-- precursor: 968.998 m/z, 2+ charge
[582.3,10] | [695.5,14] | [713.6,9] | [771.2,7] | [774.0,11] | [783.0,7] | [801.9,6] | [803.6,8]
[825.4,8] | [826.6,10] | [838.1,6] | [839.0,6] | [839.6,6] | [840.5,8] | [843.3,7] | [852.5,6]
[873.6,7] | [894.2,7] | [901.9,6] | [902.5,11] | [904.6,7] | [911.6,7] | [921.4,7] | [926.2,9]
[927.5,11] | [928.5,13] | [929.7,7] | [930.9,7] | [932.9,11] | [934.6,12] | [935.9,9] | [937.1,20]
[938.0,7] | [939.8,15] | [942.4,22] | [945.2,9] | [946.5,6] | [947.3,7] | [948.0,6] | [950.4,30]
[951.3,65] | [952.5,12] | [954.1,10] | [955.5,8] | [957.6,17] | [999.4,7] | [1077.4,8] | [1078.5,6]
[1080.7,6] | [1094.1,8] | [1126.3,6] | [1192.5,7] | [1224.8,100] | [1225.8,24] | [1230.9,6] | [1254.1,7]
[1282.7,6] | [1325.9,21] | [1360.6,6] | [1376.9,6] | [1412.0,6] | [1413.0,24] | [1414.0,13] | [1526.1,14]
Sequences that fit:
  AQVILSTPEATSYSNIDK, fairly confident
Cleavages seen: 7 of 17; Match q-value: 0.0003; Protein match: Peroxin/Ferlin domain-containing protein (SELMODRAFT_447723, D8T1T1); Location: 1083-1100; Protein's organism: Selaginella moellendorffii; Neutral mass: 1935.981 Da; Residues whose order the peaks leave open: A1-I4, P8-E9, S12-K18
Fragment matches: 695.5 b7-H2O | 713.6 b7 | 826.6 y7 | 927.5 y8 | 939.8 b9 | 1224.8 y11 | 1225.8 y11 isotope | 1325.9 y12 | 1413.0 y13 | 1414.0 y13 isotope | 1526.1 y14

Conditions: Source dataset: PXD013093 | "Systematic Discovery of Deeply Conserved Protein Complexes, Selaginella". The sample derives from Selaginella moellendorffii. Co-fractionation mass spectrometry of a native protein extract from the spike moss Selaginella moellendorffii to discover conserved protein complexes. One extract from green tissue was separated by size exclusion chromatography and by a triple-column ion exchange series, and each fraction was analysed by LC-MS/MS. The protease used was trypsin. The instrument used was Orbitrap Fusion Lumos. The fragment scans are low resolution (about ±0.5 m/z).